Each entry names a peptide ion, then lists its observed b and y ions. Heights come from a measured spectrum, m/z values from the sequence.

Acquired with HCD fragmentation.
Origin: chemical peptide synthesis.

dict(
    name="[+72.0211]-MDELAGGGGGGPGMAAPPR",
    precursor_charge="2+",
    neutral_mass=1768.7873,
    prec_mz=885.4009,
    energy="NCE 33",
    m_z=[1209.579, 1138.542, 1081.521, 1024.499, 967.478, 853.435, 796.413, 440.262, 369.224, 272.172, 175.119],
    intensity=[49, 100, 42, 22, 17, 19, 14, 20, 73, 13, 38],
    ion=["y15", "y14", "y13", "y12", "y11", "y9", "y8", "y4", "y3", "y2", "y1"]
)

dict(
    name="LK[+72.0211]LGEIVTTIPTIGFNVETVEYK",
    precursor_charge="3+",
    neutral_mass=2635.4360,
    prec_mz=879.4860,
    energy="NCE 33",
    m_z=[1496.763, 1399.710, 1298.663, 1185.579, 1128.557, 1027.603, 981.489, 926.556, 867.446, 825.508, 768.377, 748.885, 726.440, 649.835, 639.335, 613.356, 538.287, 484.313, 463.781, 439.219, 427.292, 413.258, 363.723, 314.207, 310.176, 147.113],
    intensity=[100, 11, 17, 58, 16, 5, 19, 4, 14, 34, 21, 16, 90, 2, 18, 49, 8, 8, 4, 13, 21, 9, 5, 40, 23, 9],
    ion=["y13", "y12", "y11", "y10", "y9", "b9", "y8", "b8", "y7", "b7", "y6", "y13^2", "b6", "y11^2", "y5", "b5", "y4", "b4", "b8^2", "y3", "b3", "b7^2", "b6^2", "b2", "y2", "y1"]
)

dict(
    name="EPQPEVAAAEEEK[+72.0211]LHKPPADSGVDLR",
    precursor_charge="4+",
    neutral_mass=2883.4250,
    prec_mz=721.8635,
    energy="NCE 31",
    m_z=[1404.759, 1241.608, 1217.116, 1154.616, 1152.595, 1103.061, 1067.542, 1032.024, 1026.521, 1022.479, 996.505, 931.984, 929.469, 867.463, 844.098, 811.747, 802.941, 768.733, 761.379, 735.710, 712.031, 702.883, 688.352, 664.673, 652.662, 646.352, 646.341, 621.658, 578.644, 577.812, 513.764, 502.298, 465.238, 431.230, 403.230, 355.161, 323.680, 288.203, 227.103, 175.119],
    intensity=[1, 1, 2, 4, 14, 19, 12, 21, 30, 1, 11, 6, 12, 2, 21, 7, 8, 17, 5, 19, 14, 3, 10, 9, 2, 18, 18, 11, 5, 1, 24, 1, 9, 47, 4, 10, 2, 100, 61, 37],
    ion=["y13", "b23^2", "y22^2", "y11", "y21^2", "y20^2", "y19^2", "y18^2", "y10", "b10", "y17^2", "y16^2", "y9", "y15^2", "y23^3", "y22^3", "y14^2", "y21^3", "y7", "y20^3", "y19^3", "y13^2", "y18^3", "y17^3", "b17^3", "y6", "y12^2", "y16^3", "y15^3", "y11^2", "y10^2", "y4", "y9^2", "y12^3", "y3", "b3", "y6^2", "y2", "b2", "y1"]
)

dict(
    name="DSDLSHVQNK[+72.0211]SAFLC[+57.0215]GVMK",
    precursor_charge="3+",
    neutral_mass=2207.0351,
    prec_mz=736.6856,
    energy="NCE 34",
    m_z=[1501.692, 1354.623, 1283.586, 1196.554, 996.438, 882.395, 754.337, 677.815, 655.268, 642.297, 598.781, 518.209, 434.243, 431.177, 377.222, 318.093, 278.153, 203.066, 147.113],
    intensity=[6, 11, 6, 21, 100, 88, 90, 8, 66, 9, 65, 11, 89, 5, 21, 63, 87, 39, 73],
    ion=["b13", "b12", "b11", "b10", "b9", "b8", "b7", "b12^2", "b6", "b11^2", "b10^2", "b5", "y4", "b4", "y3", "b3", "y2", "b2", "y1"]
)

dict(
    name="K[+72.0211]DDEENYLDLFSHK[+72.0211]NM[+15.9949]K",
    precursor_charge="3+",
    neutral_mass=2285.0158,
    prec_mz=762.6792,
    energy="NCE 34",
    m_z=[1483.725, 1320.662, 1207.578, 1194.480, 1092.551, 1043.457, 985.944, 979.467, 966.369, 863.909, 832.398, 803.305, 799.388, 745.366, 742.366, 689.262, 660.834, 608.307, 560.220, 546.779, 490.237, 431.177, 416.703, 408.191, 373.187, 316.150, 294.148, 147.113],
    intensity=[14, 39, 70, 18, 44, 24, 13, 58, 29, 14, 89, 44, 15, 35, 15, 17, 16, 38, 30, 18, 10, 60, 10, 34, 14, 100, 26, 54],
    ion=["y11", "y10", "y9", "b9", "y8", "y16^2", "y15^2", "y7", "b7", "y13^2", "y6", "b6", "y12^2", "y5", "y11^2", "b5", "y10^2", "y4", "b4", "y8^2", "y7^2", "b3", "y6^2", "y3", "y5^2", "b2", "y2", "y1"]
)

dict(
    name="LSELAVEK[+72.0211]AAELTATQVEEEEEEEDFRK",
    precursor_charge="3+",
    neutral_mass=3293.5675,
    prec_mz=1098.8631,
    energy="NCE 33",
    m_z=[1867.819, 1796.782, 1567.676, 1468.607, 1339.565, 1210.522, 1177.037, 1081.480, 514.287, 450.282, 330.166, 201.123, 147.113],
    intensity=[33, 30, 28, 70, 25, 58, 59, 62, 27, 49, 100, 35, 73],
    ion=["y15", "y14", "y12", "y11", "y10", "y9", "y20^2", "y8", "b5", "y3", "b3", "b2", "y1"]
)

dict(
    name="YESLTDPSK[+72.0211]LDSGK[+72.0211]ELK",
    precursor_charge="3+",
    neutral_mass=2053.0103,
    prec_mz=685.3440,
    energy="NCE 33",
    m_z=[1345.721, 1248.668, 1161.636, 1093.505, 961.520, 893.389, 848.436, 806.357, 733.409, 709.304, 673.364, 646.377, 594.277, 589.356, 493.229, 389.239, 380.145, 293.113, 260.197, 147.113],
    intensity=[10, 4, 15, 9, 72, 6, 100, 3, 53, 27, 18, 21, 5, 8, 6, 10, 15, 33, 11, 21],
    ion=["y11", "y10", "y9", "b9", "y8", "b8", "y7", "b7", "y6", "b6", "y11^2", "y5", "b5", "y4", "b4", "y3", "b3", "b2", "y2", "y1"]
)

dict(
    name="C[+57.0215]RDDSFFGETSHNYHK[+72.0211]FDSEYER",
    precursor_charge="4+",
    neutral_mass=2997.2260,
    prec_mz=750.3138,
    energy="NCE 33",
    m_z=[1559.676, 1445.633, 1282.570, 1145.511, 1109.477, 1035.943, 1027.427, 1007.432, 985.383, 945.395, 942.911, 892.387, 848.871, 798.326, 780.342, 739.987, 690.964, 683.299, 671.957, 641.789, 628.943, 596.267, 573.259, 566.250, 467.225, 304.162, 175.119],
    intensity=[13, 21, 33, 51, 25, 72, 5, 7, 45, 100, 42, 22, 34, 69, 21, 13, 14, 67, 5, 16, 12, 11, 7, 6, 20, 6, 32],
    ion=["y11", "y10", "y9", "y8", "y17^2", "y16^2", "b16^2", "y15^2", "b8", "y7", "y14^2", "y13^2", "y12^2", "y6", "y11^2", "y17^3", "y16^3", "y5", "y15^3", "y9^2", "y14^3", "y4", "y8^2", "y12^3", "y3", "y2", "y1"]
)

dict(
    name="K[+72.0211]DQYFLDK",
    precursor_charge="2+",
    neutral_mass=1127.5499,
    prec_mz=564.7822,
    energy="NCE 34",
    m_z=[982.452, 928.441, 813.414, 754.341, 685.356, 607.272, 522.292, 444.209, 407.211, 375.224, 316.150, 262.140, 147.113],
    intensity=[2, 47, 20, 3, 22, 12, 100, 27, 2, 36, 25, 56, 74],
    ion=["b7", "y7", "y6", "b5", "y5", "b4", "y4", "b3", "y6^2", "y3", "b2", "y2", "y1"]
)

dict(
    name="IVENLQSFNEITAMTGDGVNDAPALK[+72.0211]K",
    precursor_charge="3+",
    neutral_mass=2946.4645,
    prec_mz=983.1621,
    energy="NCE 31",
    m_z=[1920.901, 1748.852, 1660.821, 1590.783, 1559.773, 1488.736, 1459.743, 1401.187, 1388.706, 1357.696, 1287.658, 1256.648, 1199.627, 1174.574, 1084.600, 1082.533, 1045.531, 1027.578, 931.488, 928.510, 887.456, 814.467, 784.420, 699.440, 697.388, 628.403, 569.329, 531.350, 460.313, 456.245, 347.229, 342.202, 213.160, 147.113],
    intensity=[1, 1, 3, 2, 2, 7, 2, 1, 1, 18, 1, 19, 9, 14, 13, 1, 10, 6, 2, 43, 1, 12, 3, 31, 16, 100, 11, 5, 10, 18, 34, 6, 21, 20],
    ion=["b18", "b16", "y16", "b14", "y15", "y14", "b13", "b26^2", "b12", "y13", "b11", "y12", "y11", "b10", "y10", "y20^2", "b9", "y9", "b8", "y8", "y17^2", "y7", "b7", "y6", "b6", "y5", "b5", "y4", "y3", "b4", "y2", "b3", "b2", "y1"]
)

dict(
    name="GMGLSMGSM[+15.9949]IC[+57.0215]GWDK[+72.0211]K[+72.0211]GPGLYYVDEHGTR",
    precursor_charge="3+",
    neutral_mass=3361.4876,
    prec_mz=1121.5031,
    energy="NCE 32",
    m_z=[1653.240, 1463.691, 1309.617, 1252.596, 1141.451, 1139.512, 1112.499, 1111.529, 1083.019, 976.448, 832.407, 732.349, 714.317, 703.839, 634.269, 599.290, 577.247, 488.728, 470.247, 407.196, 333.188, 246.091, 175.119],
    intensity=[12, 97, 78, 20, 11, 100, 19, 40, 43, 33, 17, 25, 52, 99, 63, 53, 12, 20, 38, 6, 44, 56, 96],
    ion=["y28^2", "y13", "y11", "y10", "b11", "y9", "b20^2", "y18^2", "y17^2", "y8", "y14^2", "y13^2", "y6", "y12^2", "b7", "y5", "b6", "y8^2", "y4", "y7^2", "y3", "b3", "y1"]
)

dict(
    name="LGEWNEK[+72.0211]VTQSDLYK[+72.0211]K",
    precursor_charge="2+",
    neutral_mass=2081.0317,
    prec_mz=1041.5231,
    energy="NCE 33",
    m_z=[1782.891, 1596.812, 1482.769, 1353.726, 1153.610, 1054.542, 1028.505, 953.494, 825.435, 738.403, 729.320, 623.376, 600.278, 510.292, 486.235, 347.229, 300.155, 171.113, 147.113],
    intensity=[5, 29, 21, 38, 52, 100, 5, 17, 43, 18, 10, 29, 8, 51, 11, 80, 39, 17, 16],
    ion=["y13", "y12", "y11", "y10", "y9", "y8", "b8", "y7", "y6", "y5", "b6", "y4", "b5", "y3", "b4", "y2", "b3", "b2", "y1"]
)

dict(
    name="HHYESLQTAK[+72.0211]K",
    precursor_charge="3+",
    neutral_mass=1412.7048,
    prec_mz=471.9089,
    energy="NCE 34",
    m_z=[847.488, 767.347, 654.263, 647.372, 567.231, 519.314, 438.188, 418.266, 347.229, 327.635, 284.119, 275.125, 219.598, 147.113, 138.066],
    intensity=[5, 13, 50, 25, 22, 75, 18, 39, 62, 26, 16, 100, 3, 15, 5],
    ion=["y7", "b6", "b5", "y5", "b4", "y4", "b3", "y3", "y2", "b5^2", "b4^2", "b2", "b3^2", "y1", "b2^2"]
)